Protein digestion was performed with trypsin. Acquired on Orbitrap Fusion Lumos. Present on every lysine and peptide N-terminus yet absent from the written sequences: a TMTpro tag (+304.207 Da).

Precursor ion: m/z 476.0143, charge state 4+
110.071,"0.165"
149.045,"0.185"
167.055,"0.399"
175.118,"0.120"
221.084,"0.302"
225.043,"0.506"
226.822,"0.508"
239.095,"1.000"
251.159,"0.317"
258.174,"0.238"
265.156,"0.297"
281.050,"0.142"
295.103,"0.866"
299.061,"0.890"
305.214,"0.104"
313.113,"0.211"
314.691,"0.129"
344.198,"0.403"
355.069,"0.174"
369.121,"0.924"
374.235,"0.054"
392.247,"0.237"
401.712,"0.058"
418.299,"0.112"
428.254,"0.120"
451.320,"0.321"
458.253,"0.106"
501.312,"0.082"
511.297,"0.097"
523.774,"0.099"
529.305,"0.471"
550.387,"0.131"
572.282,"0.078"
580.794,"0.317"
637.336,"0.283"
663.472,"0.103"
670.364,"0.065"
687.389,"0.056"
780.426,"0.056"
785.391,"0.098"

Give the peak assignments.
y1+ +R = 175.12 | y4++ +ALR = 258.17 | y6+ +GD = 687.39 | y6++ = 344.20 | y7++ +D = 401.71 | y8++ +L = 458.25 | y9++ +M = 523.77 | y10++ +N = 580.79 | y11++ +I = 637.34 | b1+ +S = 392.25 | b2+ +H = 529.31 | b2++ = 265.16 | b3++ +V = 314.69 | b5++ +IN = 428.25 | y6-NH3+ = 670.36 | y7-NH3+ = 785.39 | y10-NH3++ = 572.28 | b2-H2O+ = 511.30 | a2+ = 501.31 | immonium H = 110.07 | whole tag = 305.21

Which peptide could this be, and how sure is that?
SHVINMLDGDALRR
Confidence in the match: confident